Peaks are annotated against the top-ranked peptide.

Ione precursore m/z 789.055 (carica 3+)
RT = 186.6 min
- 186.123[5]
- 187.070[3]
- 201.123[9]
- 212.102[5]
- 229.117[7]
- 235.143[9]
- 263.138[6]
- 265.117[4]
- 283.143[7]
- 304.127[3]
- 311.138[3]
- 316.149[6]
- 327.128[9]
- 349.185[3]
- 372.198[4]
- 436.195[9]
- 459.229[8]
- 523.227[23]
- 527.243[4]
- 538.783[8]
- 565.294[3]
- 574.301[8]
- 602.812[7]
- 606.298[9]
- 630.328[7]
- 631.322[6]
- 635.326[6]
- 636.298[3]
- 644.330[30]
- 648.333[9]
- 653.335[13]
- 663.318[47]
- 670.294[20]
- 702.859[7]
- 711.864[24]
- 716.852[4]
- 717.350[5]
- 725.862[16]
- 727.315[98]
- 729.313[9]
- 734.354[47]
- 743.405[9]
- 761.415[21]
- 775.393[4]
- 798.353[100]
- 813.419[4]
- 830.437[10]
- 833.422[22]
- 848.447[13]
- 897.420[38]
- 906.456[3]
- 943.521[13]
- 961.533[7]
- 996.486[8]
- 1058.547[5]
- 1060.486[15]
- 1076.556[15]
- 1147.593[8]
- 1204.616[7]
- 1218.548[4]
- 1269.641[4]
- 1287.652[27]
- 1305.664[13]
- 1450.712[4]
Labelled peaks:
- y3 +NM[Oxidation]R, 436.195
- y4 +S, 523.227
- y5 +F, 670.294
- y6 +G, 727.315
- y7 +A, 798.353
- y8 +V, 897.420
- y9 +Y, 1060.486
- y11 +GT, 1218.548
- b2 +EV, 229.117
- b5 +YK[Carbamidomethyl]A, 648.333
- b6 +L, 761.415
- b7 +S, 848.447
- b8 +I, 961.533
- b9 +D, 1076.556
- b9^2, 538.783
- b10 +A, 1147.593
- b10^2, 574.301
- b11 +G, 1204.616
- b11^2, 602.812
- b12 +T, 1305.664
- b12^2, 653.335
- y3-64, 372.198
- y4-64, 459.229
- y5-64, 606.298
- y6-64, 663.318
- y7-64, 734.354
- y8-64, 833.422
- y9-64, 996.486
- y12-18^2, 636.298
- b6-18, 743.405
- b7-18, 830.437
- b8-18, 943.521
- b9-18, 1058.547
- b10-18^2, 565.294
- b12-18, 1287.652
- b12-18^2, 644.330
- b13-18, 1450.712
- b13-18^2, 725.862
- b14-18^2, 775.393
- a2, 201.123
- int(DA), 187.070
- int(VY-28), 235.143
- int(VY), 263.138
- int(TY), 265.117
- int(SID), 316.149
- int(YK[Carbamidomethyl]), 349.185
Candidate peptides: {"EVYK[Carbamidomethyl]ALSIDAGTYVAGFSNM[Oxidation]R": "65%"}
Neutral mass: 2364.143 Da

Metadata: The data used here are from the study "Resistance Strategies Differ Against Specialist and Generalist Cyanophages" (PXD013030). The sample: organism: Synechococcus; treatment: cyanophage infection. Cleaved with trypsin. The peptide ions were fragmented by HCD; the mass spectrometer was Q Exactive.